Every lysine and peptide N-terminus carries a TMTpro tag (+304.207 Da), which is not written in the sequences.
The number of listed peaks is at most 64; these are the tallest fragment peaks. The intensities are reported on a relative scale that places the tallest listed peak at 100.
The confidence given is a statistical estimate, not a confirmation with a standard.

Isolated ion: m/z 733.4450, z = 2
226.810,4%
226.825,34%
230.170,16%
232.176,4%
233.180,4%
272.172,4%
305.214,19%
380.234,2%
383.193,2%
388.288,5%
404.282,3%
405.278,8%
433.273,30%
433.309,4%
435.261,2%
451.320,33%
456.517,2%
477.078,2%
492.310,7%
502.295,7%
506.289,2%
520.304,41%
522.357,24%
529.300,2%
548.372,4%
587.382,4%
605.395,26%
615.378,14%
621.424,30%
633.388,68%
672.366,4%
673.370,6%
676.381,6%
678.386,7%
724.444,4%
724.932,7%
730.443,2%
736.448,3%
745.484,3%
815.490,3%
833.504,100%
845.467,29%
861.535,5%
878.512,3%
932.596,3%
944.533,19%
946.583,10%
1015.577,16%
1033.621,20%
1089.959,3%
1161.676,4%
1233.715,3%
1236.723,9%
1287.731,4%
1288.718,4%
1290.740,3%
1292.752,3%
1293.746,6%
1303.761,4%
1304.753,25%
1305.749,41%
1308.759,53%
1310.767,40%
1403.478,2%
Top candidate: QSLPDVAK, probability 99%
Mods: only the fixed ones; Molecular formula: C53[13C]14H114N12[15N]4O19; Explained intensity: 61%; Bond coverage: 7 of 7; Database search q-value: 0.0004; Precursor neutral mass: 1464.875 Da; Order not shown by the fragments: none
Peak identities: [(833.504, "y5"), (633.388, "b3"), (520.304, "b2"), (451.320, "y1"), (621.424, "y3"), (433.273, "b1"), (845.467, "b5"), (605.395, "a3"), (522.357, "y2"), (1033.621, "y7"), (944.533, "b6"), (305.214, "cleaved tag"), (1015.577, "b7"), (615.378, "b3-H2O"), (946.583, "y6"), (405.278, "a1"), (502.295, "b2-H2O"), (492.310, "a2"), (724.932, "p-NH3(2+)"), (724.444, "p-H2O(2+)"), (433.309, "y1-H2O"), (736.448, "y4"), (815.490, "y5-H2O"), (383.193, "internal PDVA"), (730.443, "b4")]

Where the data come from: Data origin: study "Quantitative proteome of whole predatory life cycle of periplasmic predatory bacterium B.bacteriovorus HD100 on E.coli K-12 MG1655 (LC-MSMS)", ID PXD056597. The sample under study is from Bdellovibrio bacteriovorus HD100. Protease: trypsin. Analysis was carried out on Orbitrap Fusion Lumos.